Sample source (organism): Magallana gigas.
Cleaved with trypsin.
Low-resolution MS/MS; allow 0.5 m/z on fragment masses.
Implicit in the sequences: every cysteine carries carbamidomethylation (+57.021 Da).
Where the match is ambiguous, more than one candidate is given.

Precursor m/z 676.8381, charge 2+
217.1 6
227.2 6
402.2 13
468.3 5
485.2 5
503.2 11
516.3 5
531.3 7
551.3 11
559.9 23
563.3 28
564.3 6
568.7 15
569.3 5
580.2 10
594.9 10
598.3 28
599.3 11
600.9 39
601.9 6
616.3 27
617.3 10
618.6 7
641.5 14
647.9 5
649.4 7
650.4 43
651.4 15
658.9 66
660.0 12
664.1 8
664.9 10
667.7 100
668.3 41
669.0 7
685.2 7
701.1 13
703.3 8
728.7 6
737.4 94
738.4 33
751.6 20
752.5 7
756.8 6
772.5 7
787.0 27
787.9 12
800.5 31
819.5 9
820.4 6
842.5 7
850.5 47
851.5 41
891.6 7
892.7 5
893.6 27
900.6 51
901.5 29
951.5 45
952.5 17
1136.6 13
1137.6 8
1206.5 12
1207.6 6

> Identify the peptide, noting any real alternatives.
SEGQTLSSPYGVK
Confidence: almost certain

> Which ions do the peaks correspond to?
y_5 = 563.3, y_6 = 650.4, y_7 = 737.4, y_8 = 850.5, y_9 = 951.5, y_11 = 1136.6, y_11²⁺ = 568.7, b_2 = 217.1, b_4 = 402.2, b_5 = 503.2, b_6 = 616.3, b_7 = 703.3, b_12 = 1206.5, y_10-H2O²⁺ = 531.3, y_11-H2O²⁺ = 559.9, b_5-H2O = 485.2, b_6-H2O = 598.3, b_7-H2O = 685.2, b_8-H2O = 772.5, precursor-H2O²⁺ = 667.7, y_5 iso1 = 564.3, b_6 iso1 = 617.3, y_6 iso1 = 651.4, y_7 iso1 = 738.4, y_9 iso1 = 952.5, y_11 iso1 = 1137.6, b_12 iso1 = 1207.6

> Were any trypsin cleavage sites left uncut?
Zero.